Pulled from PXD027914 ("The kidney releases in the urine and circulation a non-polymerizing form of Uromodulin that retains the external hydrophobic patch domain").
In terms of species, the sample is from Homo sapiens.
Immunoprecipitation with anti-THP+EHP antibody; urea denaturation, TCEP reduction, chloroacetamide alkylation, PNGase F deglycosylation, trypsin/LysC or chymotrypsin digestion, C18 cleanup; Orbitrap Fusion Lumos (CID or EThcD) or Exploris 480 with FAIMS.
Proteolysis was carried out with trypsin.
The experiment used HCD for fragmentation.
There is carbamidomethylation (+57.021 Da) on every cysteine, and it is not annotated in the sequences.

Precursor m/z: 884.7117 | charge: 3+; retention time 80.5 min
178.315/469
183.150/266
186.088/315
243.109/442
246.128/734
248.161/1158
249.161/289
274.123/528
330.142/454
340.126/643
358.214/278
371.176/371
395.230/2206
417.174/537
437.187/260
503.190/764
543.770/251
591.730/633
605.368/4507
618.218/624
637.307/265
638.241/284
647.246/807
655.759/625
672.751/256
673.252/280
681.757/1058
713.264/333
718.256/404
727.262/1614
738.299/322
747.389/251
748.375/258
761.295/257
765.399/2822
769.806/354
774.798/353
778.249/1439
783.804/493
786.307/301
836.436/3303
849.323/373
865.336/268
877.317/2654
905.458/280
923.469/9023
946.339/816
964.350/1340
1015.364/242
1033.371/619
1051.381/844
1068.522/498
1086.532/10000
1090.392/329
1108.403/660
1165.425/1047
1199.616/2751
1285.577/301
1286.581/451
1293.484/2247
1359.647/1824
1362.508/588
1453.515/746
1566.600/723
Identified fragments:
248.161	y2
395.230	y3
605.368	y5
765.399	y6
836.436	y7
923.469	y8
1086.532	y9
543.770	y9²⁺
1199.616	y10
1359.647	y11
340.126	b3
503.190	b4
618.218	b5
778.249	b6
877.317	b7
964.350	b8
1051.381	b9
1108.403	b10
1165.425	b11
1293.484	b12
647.246	b12²⁺
1453.515	b13
727.262	b13²⁺
1566.600	b14
783.804	b14²⁺
865.336	b15²⁺
747.389	y6-H2O
748.375	y6-NH3
905.458	y8-H2O
1068.522	y9-H2O
946.339	b8-H2O
1033.371	b9-H2O
1090.392	b10-H2O
638.241	b12-H2O²⁺
718.256	b13-H2O²⁺
774.798	b14-H2O²⁺
849.323	a7
186.088	int(GQ)
243.109	int(GGQ)
246.128	int(CL-CO)
274.123	int(CL)
330.142	int(SGGQ)
358.214	int(PIF)
371.176	int(CPI)
437.187	int(CLY)
Putative peptide: SDHYN(+0.98)CVSSGGQCLYSACPIFTK - 0.99
Modifications: deamidation on N5
Molecular formula: C112H166N30O39S3
Precursor error: +1.6 ppm
Source protein: Beta-defensin 1 (DEFB1, P60022)
Position in protein: 32-54
Neutral mass: 2651.113 Da